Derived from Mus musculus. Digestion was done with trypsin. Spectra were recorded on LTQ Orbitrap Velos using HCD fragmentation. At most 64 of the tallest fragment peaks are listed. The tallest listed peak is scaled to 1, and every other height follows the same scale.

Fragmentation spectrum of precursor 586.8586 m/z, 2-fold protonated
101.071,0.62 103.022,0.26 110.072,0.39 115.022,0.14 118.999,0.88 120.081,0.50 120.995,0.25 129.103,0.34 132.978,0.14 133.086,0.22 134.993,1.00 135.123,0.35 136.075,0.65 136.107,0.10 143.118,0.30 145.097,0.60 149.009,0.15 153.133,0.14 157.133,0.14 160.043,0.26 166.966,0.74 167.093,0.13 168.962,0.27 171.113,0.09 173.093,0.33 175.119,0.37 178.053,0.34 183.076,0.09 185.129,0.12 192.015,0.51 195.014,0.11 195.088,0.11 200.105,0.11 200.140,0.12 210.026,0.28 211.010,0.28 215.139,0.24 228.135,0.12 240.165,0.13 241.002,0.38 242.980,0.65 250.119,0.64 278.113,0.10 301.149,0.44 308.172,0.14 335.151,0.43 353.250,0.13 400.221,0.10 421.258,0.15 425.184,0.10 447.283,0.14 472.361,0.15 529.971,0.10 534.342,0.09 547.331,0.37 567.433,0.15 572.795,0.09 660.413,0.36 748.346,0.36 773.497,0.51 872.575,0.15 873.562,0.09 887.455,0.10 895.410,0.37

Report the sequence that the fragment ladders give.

In neutral form, the 2+ precursor at m/z 586.8586 has a mass of 1171.703 Da.

y series, C-terminal residue first, counted from water plus a proton (19.018):
y1 153.133: +134.115 = K(+6.02)
y2 240.165: +87.032 = S
y3 353.250: +113.085 = L/I
y5 547.331: +194.081 = a gap that fits G + H (order open)
y6 660.413: +113.082 = L/I
y7 773.497: +113.084 = L/I
y8 872.575: +99.078 = V
From: last y ion; to: whole peptide (MH+); difference: 300.13 = a gap that fits H + Y, or N + W (order open)

b ions in order from the N-terminus, measured from a proton (1.007):
b2 173.093: +172.086 = a gap that fits A + T (order open)
b3 301.149: +128.056 = Q
b4 400.221: +99.072 = V

So far the sequence reads [172.086 Da]QVLL[194.081 Da]LSK(+6.02), with masses in place of the unread parts. Mass does not tell L from I, so L stands for either.

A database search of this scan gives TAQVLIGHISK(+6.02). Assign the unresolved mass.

- TA: calculated 172.085, observed 172.086
- GH: calculated 194.080, observed 194.081
Its calculated mass is 1171.702 Da, and the precursor gives 1171.703.

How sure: near certain, 99%
Fragment matches: {"153.133": "y1 +K(+6.02)", "240.165": "y2 +S", "353.250": "y3 +I", "547.331": "y5 +GH", "660.413": "y6 +I", "773.497": "y7 +L", "872.575": "y8 +V", "173.093": "b2 +TA", "301.149": "b3 +Q", "400.221": "b4 +V", "135.123": "y1-H2O", "136.107": "y1-NH3", "145.097": "a2", "308.172": "IGH internal", "421.258": "LIGH internal", "101.071": "Q immonium", "110.072": "H immonium"}